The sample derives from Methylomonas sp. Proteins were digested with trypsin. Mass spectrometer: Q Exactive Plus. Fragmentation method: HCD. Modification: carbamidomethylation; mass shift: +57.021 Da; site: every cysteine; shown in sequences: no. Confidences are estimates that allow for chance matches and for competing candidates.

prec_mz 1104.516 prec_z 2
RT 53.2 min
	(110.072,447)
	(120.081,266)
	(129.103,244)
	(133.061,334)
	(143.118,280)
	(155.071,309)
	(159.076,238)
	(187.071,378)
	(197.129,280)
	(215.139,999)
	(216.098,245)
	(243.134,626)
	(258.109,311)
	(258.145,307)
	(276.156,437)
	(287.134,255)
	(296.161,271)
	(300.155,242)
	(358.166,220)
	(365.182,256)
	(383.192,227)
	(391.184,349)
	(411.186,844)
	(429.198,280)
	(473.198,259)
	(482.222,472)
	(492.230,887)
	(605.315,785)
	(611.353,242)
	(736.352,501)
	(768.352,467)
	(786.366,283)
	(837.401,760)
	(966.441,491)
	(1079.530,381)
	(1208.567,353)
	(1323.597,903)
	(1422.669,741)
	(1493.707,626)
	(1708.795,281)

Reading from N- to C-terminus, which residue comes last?
Lysine, symbol K.

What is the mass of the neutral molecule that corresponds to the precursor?
In daltons, 2207.017, from (m/z − 1.00728) × 2.

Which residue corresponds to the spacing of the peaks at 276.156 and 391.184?
The observed gap, 115.028, agrees with the residue mass of aspartate (D), 115.027.

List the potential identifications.
ELADASQAVDELETMLTDEK
Confidence: 0.99

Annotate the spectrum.
y1-H2O = 129.103 | AS internal = 159.076 | AD internal = 187.071 | a2 = 215.139 | SQ internal = 216.098 | b2 = 243.134 | ADA internal = 258.109 | y2-H2O = 258.145 | y2 = 276.156 | ASQ internal = 287.134 | b3-H2O = 296.161 | LAD internal = 300.155 | y3 = 391.184 | b4-H2O = 411.186 | b4 = 429.198 | b5-H2O = 482.222 | y4 = 492.230 | y5 = 605.315 | y6 = 736.352 | b8-H2O = 768.352 | b8 = 786.366 | y7 = 837.401 | y8 = 966.441 | y9 = 1079.530 | y10 = 1208.567 | y11 = 1323.597 | y12 = 1422.669 | y13 = 1493.707 | y15 = 1708.795

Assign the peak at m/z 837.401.
The peak at m/z 837.401 comes from y7, that is, the last 7 residues (TMLTDEK), charge 1+.

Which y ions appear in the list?
y2, y3, y4, y5, y6, y7, y8, y9, y10, y11, y12, y13 and y15.

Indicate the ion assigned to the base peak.
The ion a2 accounts for m/z 215.139: the first 2 residues (EL), charge 1+, minus CO.

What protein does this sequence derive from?
Kfra protein (A1356_16000, A0AA91DBQ0, Methylomonas koyamae), residues 129 to 148.